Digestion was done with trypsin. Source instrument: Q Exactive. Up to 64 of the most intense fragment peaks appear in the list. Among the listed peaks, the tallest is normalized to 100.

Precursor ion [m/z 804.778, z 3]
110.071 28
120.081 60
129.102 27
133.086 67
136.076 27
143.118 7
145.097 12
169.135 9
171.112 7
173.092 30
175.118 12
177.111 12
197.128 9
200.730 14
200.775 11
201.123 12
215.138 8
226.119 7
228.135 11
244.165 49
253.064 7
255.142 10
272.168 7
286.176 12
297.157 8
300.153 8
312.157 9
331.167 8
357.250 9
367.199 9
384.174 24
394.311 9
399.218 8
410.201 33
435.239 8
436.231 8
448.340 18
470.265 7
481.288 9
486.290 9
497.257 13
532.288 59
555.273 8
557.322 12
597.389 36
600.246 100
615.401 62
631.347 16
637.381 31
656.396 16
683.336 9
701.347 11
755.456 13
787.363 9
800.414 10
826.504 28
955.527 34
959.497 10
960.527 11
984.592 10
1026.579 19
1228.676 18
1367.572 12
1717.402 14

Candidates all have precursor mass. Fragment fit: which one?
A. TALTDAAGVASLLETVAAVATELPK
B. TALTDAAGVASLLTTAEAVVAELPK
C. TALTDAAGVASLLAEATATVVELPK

B: TALTDAAGVASLLTTAEAVVAELPK. Totals of matched b and y ions: 8 for A, 13 for B and 8 for C.

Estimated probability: 99%
Peak assignments: 244.165 (y2) | 357.250 (y3) | 486.290 (y4) | 557.322 (y5) | 656.396 (y6) | 755.456 (y7) | 826.504 (y8) | 1026.579 (y10) | 1228.676 (y12) | 173.092 (b2) | 286.176 (b3) | 701.347 (b8) | 800.414 (b9) | 129.102 (y1-H2O) | 555.273 (b6-H2O) | 683.336 (b8-H2O) | 145.097 (a2) | 228.135 (int AGV) | 300.153 (int EAV)